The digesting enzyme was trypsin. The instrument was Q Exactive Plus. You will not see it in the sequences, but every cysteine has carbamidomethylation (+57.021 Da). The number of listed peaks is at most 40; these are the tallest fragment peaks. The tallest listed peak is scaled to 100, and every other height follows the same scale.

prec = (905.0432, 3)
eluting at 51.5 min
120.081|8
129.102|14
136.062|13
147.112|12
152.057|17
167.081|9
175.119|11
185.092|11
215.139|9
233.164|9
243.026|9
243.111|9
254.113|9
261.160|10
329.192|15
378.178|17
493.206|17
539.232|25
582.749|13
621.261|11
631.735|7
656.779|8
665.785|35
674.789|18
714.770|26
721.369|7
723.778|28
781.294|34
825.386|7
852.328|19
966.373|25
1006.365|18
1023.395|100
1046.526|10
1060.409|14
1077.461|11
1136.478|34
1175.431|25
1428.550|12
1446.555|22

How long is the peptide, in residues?
Peptide length = 24 residues.

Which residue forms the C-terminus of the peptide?
Lysine [K].

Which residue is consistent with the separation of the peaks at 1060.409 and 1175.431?
It works out to 115.022, which fits aspartate (D) (residue mass 115.027).

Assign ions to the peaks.
147.112 (y1+ +K); 378.178 (y3+ +CA); 493.206 (y4+ +D); 621.261 (y5+ +Q); 781.294 (y6+ +C); 852.328 (y7+ +A); 966.373 (y8+ +N); 1023.395 (y9+ +G); 1136.478 (y10+ +L); 1060.409 (b9+); 1175.431 (b10+ +D); 631.735 (b11++ +S); 129.102 (y1-H2O+); 1006.365 (y9-NH3+); 1077.461 (b10-H3PO4+); 539.232 (b10-H3PO4++); 582.749 (b11-H3PO4++); 1446.555 (b13-H2O+); 723.778 (b13-H2O++); 825.386 (b16-H3PO4++); 215.139 (int. TL)

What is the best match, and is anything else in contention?
[Gln->pyro-Glu]-QQS[Phospho]PDADRVDSTTLLGNACQDCAK
How sure: high, 99%

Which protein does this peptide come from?
Protein FAM118A (FAM118A, Q9NWS6), residues 309 to 332.

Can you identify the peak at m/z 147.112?
At m/z 147.112: y1+, corresponding to the last residue (K), charge 1+.